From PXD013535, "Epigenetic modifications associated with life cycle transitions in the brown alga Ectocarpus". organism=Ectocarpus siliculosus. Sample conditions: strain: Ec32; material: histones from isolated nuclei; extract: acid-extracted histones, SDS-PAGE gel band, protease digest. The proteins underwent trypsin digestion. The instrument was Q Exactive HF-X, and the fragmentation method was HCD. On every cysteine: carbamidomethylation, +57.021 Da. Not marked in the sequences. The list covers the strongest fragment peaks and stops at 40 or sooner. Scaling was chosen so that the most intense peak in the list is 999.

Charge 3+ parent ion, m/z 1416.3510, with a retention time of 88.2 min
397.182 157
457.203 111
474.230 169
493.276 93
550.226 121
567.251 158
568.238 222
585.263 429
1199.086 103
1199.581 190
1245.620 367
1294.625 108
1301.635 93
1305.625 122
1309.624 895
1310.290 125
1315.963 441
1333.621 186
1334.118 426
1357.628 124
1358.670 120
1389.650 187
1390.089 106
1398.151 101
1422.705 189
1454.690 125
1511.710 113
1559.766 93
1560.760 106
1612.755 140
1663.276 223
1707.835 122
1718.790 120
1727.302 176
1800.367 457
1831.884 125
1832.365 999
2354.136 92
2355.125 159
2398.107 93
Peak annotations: y11 at 1309.624, y12 +I at 1422.705, y13 +H at 1559.766, y20^2 at 1199.086, y23^2 +GPD at 1333.621, y32^2 at 1831.884, b5 at 457.203, b6 +Q at 585.263, y11-CH4SO at 1245.620, y23-CH4SO^2 at 1301.635, b6-H2O at 567.251, b6-NH3 at 568.238, NPGQ internal at 397.182, PGQPI internal at 493.276, y20^2 13C at 1199.581, y23^2 13C at 1334.118, y13 13C at 1560.760
Call: STNPGQPIQTTTNLQGPDGCNLFVFHIPNTM[Oxidation]TNEALFR
Posterior probability: 0.60
Observed mass: 4246.031 Da